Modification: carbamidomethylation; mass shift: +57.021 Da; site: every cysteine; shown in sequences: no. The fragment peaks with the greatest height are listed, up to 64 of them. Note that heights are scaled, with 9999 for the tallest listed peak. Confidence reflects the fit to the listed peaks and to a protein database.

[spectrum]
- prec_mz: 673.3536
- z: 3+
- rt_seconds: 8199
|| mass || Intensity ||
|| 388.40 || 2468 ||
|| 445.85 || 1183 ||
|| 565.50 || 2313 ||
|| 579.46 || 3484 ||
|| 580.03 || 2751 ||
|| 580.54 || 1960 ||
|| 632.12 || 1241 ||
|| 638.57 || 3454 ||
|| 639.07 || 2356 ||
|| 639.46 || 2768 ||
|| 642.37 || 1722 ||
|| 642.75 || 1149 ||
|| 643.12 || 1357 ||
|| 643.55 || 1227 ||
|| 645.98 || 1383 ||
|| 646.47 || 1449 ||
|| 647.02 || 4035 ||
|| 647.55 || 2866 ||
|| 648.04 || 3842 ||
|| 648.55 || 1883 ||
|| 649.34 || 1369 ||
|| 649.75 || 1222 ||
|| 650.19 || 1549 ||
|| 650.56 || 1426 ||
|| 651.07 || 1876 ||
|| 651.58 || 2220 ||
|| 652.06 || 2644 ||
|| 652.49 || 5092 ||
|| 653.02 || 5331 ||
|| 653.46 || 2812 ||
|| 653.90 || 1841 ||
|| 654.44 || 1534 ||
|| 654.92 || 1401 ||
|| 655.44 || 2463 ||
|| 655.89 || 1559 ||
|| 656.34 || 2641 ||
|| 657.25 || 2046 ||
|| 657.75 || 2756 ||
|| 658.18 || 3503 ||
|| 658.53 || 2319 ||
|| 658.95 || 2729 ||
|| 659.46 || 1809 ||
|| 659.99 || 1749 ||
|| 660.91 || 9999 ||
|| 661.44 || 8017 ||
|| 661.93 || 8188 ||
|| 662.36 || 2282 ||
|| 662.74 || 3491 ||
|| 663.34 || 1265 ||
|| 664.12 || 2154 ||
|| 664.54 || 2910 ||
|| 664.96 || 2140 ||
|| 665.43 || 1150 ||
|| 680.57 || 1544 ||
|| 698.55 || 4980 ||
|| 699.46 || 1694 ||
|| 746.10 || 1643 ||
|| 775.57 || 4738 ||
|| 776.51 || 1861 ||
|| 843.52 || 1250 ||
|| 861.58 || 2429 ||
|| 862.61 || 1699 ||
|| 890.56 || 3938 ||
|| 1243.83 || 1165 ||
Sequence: ALTELGIYPAVDPLDSTSR
Confidence: fairly high
Error: +1.1 ppm
Neutral mass: 2017.039 Da
Residues the ladder does not order: A1-L5, G6-I7, P9-V11, P13-L14, D15-R19
Marked peaks: 388.40 [y7++]; 445.85 [y8++]; 565.50 [y5]; 579.46 [y11++]; 660.91 [y12++]; 680.57 [b7-H2O]; 698.55 [b7]; 699.46 [b7 isotope]; 746.10 [y14++]; 775.57 [y7]; 776.51 [y7 isotope]; 843.52 [b8-H2O]; 861.58 [b8]; 862.61 [b8 isotope]; 890.56 [y8]; 1243.83 [b12]

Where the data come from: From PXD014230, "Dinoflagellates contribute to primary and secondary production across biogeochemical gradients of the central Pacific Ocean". Sample details: organism: marine plankton community; material: particulate biomass on filter; setting: 200 m depth; station: 5. Proteolysis: trypsin. MS used: Orbitrap Fusion. Low-resolution MS/MS; allow 0.5 m/z on fragment masses.